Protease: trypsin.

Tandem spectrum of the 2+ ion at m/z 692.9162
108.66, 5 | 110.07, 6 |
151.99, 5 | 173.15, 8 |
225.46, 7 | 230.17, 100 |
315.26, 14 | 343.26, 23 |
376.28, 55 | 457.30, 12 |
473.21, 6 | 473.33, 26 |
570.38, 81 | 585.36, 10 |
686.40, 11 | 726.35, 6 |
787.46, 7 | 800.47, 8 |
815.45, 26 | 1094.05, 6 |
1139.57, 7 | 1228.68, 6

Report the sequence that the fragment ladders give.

A precursor at m/z 692.9162 with charge 2+ means a neutral mass of 1383.818 Da.

The y series is read from the C-terminus and starts from water plus a proton (19.018):
y1 376.28: +357.26 = K(+229.16)
y2 473.33: +97.05 = P
y3 570.38: +97.05 = P
y5 800.47: +230.09 = a mass that would fit E + T, or M + V
From the last y ion to the whole peptide (MH+): 584.36 = a stretch of undetermined residues

b series (read from the N-terminus; start 1.007, a proton):
b1 343.26: +342.25 = L/I with the terminal +229.16
b2 457.30: +114.04 = N
b3 585.36: +128.06 = Q
b4 686.40: +101.04 = T
b5 815.45: +129.05 = E
Delta mass, final b ion to full peptide (MH+ minus water): 551.36 = a stretch of undetermined residues

Match: [TMT6plex]-INQTEPPK[TMT6plex], calculated mass 1383.813 Da. These steps cannot tell L from I.

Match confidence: confident, 99%
Explained peaks: 376.28 [y1] | 473.33 [y2] | 570.38 [y3] | 800.47 [y5] | 343.26 [b1] | 457.30 [b2] | 585.36 [b3] | 686.40 [b4] | 815.45 [b5] | 315.26 [a1] | 230.17 [whole tag]